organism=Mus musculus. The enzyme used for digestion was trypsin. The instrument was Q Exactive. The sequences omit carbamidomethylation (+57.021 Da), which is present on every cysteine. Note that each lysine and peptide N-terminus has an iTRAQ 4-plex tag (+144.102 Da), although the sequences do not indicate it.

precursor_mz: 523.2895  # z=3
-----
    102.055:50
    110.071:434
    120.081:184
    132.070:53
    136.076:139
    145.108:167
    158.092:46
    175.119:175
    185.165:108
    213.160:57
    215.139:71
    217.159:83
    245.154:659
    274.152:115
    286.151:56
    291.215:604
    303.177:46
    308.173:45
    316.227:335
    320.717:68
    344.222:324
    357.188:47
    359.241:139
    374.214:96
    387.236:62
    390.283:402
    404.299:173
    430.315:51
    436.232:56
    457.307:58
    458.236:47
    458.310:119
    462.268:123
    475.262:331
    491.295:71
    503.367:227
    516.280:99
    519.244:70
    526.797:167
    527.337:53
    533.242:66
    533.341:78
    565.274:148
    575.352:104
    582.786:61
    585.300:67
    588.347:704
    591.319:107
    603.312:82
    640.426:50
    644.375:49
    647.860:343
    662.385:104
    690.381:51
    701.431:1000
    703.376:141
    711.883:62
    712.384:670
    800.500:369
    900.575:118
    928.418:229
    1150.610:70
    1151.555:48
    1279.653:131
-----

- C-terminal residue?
  That is lysine (K).

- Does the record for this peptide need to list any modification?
  No, there is none to report.

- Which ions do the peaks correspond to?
  291.22 = y_1 | 647.86 = y_9^2 | 120.08 = immonium F | 404.30 = y_2 | 526.80 = y_7^2 | 145.11 = intact tag | 359.24 = a_2 | 274.15 = b_1 | 591.32 = y_8^2 | 662.39 = y_4 | 516.28 = b_3 | 603.31 = b_4 | 533.34 = y_3 | 585.30 = b_4-H2O | 387.24 = b_2 | 582.79 = b_8^2 | 102.06 = immonium E | 644.38 = y_4-H2O

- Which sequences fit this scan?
  ELESFREELK
ID confidence: very high, 99%